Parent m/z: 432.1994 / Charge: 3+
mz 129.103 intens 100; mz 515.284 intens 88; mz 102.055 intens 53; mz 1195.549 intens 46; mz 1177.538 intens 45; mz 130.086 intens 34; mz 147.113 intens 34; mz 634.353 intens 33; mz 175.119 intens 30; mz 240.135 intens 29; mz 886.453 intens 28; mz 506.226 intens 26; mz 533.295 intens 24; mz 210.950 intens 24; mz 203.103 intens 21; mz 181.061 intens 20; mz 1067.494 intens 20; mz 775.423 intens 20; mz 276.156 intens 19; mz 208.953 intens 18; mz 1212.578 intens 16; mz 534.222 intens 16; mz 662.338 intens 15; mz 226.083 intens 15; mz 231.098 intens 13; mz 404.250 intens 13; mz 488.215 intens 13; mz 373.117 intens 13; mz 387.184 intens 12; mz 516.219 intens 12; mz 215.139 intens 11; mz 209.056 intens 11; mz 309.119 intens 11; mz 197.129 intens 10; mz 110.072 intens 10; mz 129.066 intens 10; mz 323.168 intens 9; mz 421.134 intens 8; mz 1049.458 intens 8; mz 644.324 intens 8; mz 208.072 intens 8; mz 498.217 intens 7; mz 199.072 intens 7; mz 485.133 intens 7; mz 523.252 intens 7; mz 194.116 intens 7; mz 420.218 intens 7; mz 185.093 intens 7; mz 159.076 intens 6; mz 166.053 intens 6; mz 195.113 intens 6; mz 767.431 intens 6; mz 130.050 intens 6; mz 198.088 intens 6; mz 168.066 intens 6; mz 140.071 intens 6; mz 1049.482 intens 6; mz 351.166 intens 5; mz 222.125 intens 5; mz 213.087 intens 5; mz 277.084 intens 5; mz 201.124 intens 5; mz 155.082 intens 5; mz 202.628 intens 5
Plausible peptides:
  ENM(ox)ELEEKEK (confidence 99%)
Molecular formula: C52H87N13O23S
Theoretical neutral mass: 1293.5758 Da
Bonds covered: 6 of 9
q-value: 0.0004
From protein: SWI/SNF-related matrix-associated actin-dependent regulator of chromatin subfamily A member 5 (SMARCA5, O60264)
Peak annotations: 102.055 (a1) | 129.103 (y1-H2O) | 130.086 (y1-NH3) | 147.113 (y1) | 194.116 (y3-NH3(2+)) | 202.628 (y3(2+)) | 226.083 (b2-H2O) | 276.156 (y2) | 373.117 (b3-H2O) | 404.250 (y3) | 515.284 (y4-H2O) | 533.295 (y4) | 644.324 (y5-H2O) | 662.338 (y5) | 775.423 (y6) | 886.453 (y7-H2O)

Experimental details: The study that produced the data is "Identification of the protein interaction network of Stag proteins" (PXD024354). The sample analysed here came from Homo sapiens. Proteolysis was carried out with trypsin. The mass spectrometer was Q Exactive. These are deconvoluted peaks, so an ion of higher charge, the precursor included, can appear at its 1+ m/z.